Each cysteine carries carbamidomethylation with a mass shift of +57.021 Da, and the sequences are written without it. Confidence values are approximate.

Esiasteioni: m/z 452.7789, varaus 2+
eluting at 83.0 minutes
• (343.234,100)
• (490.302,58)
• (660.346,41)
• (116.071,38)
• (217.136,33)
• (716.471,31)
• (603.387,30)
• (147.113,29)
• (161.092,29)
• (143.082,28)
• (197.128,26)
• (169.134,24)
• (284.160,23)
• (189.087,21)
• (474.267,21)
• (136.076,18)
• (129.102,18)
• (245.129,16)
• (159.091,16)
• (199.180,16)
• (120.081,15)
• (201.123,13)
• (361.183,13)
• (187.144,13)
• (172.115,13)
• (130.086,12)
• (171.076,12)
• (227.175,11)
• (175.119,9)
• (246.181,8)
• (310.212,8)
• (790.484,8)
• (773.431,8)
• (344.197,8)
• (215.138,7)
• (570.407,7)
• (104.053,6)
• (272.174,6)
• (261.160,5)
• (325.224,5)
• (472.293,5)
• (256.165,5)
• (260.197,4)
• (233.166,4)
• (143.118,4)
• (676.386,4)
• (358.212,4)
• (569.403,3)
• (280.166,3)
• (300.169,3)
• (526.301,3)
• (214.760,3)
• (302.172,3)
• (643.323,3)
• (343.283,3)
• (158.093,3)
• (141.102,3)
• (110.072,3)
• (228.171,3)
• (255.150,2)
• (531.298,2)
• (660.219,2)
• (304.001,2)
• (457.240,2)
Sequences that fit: {"STLIFPVK": 0.99}
Modifications: none | Error: +0.3 ppm | Share of listed intensity explained: 61% | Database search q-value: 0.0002 | Source protein: Large ribosomal subunit protein bL25 (rplY, A0AAI8MLH2) | Taxon: Helicobacter cinaedi | Residues the ladder does not order: S1-T2
Explained peaks: [(147.113, "y1"), (246.181, "y2"), (343.234, "y3"), (490.302, "y4"), (603.387, "y5"), (716.471, "y6"), (189.087, "b2"), (302.172, "b3"), (129.102, "y1-H2O"), (130.086, "y1-NH3"), (228.171, "y2-H2O"), (325.224, "y3-H2O"), (472.293, "y4-H2O"), (171.076, "b2-H2O"), (284.160, "b3-H2O"), (161.092, "a2"), (169.134, "int. PV-CO"), (187.144, "int. TL-CO"), (197.128, "int. PV"), (199.180, "int. LI-CO"), (215.138, "int. TL"), (227.175, "int. LI"), (233.166, "int. IF-CO"), (245.129, "int. FP"), (261.160, "int. IF"), (344.197, "int. FPV"), (358.212, "int. IFP"), (120.081, "imm(F)")]

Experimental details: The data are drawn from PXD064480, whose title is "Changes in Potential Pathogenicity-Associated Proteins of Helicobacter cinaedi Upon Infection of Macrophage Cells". Organism of origin: Helicobacter cinaedi CCUG 18818 = ATCC BAA-847. The sample: strain: ATCC BAA-847. The protein sample was treated with trypsin for digestion. Spectra from Q Exactive HF.